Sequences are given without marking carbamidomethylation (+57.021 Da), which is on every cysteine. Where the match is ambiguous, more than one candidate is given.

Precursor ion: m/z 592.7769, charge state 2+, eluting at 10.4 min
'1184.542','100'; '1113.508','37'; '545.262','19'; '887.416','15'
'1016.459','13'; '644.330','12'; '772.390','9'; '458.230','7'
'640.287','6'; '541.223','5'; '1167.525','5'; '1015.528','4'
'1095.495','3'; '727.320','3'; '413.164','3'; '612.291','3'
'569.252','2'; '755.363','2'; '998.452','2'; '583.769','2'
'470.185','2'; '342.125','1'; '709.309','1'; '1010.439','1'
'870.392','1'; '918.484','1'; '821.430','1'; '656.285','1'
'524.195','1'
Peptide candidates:
  APEDQVSPADR | 0.99
Monoisotopic mass: 1183.5469 Da; Precursor error: -6.5 ppm; Explained intensity: 96%; Organism: Periconia digitata; Cleavage: one end was not made by the enzyme; Order not fixed by the main ion series: P8-D10
Assignments: 342.125 -> int PED | 413.164 -> b4 | 458.230 -> y4 | 470.185 -> int PEDQ | 524.195 -> b5-NH3 | 541.223 -> b5 | 545.262 -> y5 | 569.252 -> int PEDQV | 583.769 -> precursor-H2O²⁺ | 612.291 -> a6 | 640.287 -> b6 | 644.330 -> y6 | 656.285 -> int PEDQVS | 709.309 -> b7-H2O | 727.320 -> b7 | 755.363 -> y7-NH3 | 772.390 -> y7 | 870.392 -> y8-NH3 | 887.416 -> y8 | 998.452 -> y9-H2O | 1010.439 -> b10 | 1016.459 -> y9 | 1095.495 -> y10-H2O | 1113.508 -> y10 | 1184.542 -> precursor

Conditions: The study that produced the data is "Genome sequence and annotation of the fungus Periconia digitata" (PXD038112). The sample was obtained from Periconia digitata. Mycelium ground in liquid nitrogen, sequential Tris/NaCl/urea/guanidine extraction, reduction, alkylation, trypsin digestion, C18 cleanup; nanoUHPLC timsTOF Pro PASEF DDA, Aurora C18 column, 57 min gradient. Proteolysis: trypsin. Measured on timsTOF Pro.